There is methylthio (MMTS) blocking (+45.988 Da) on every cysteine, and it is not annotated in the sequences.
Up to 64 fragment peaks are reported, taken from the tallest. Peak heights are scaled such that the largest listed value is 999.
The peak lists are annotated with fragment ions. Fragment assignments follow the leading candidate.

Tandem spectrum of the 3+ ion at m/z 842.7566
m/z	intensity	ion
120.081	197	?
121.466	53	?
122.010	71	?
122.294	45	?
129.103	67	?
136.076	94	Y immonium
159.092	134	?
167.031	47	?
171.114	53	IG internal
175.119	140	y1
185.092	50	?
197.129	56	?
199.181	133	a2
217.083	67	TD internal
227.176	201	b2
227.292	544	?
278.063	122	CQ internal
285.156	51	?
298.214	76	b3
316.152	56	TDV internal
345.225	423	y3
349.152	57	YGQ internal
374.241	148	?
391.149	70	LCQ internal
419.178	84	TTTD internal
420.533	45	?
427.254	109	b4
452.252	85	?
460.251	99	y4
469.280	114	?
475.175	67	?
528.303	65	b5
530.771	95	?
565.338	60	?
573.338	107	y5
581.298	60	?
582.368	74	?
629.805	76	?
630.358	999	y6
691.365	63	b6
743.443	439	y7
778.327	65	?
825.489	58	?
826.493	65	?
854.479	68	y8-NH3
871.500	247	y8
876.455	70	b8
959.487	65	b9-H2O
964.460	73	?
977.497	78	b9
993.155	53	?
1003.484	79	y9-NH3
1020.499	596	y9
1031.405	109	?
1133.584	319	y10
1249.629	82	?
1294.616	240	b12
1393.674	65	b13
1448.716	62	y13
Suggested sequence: LLAETYGQTTTDVLCQIGLDGLR, 99%
Modified residues: only the fixed ones
Monoisotopic mass: 2525.2506 Da
Precursor mass error: -1.0 ppm
Precursor neutral mass: 2525.248 Da

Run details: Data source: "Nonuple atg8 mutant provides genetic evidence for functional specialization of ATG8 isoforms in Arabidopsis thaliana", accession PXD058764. Species: Arabidopsis thaliana. Recorded for this sample: strain: Col-0; material: seedlings, 7-day-old; extract: streptavidin pull-down of biotinylated proteins, on-bead trypsin digest. The protease used was trypsin. Instrument and fragmentation method: Orbitrap Exploris 480, HCD.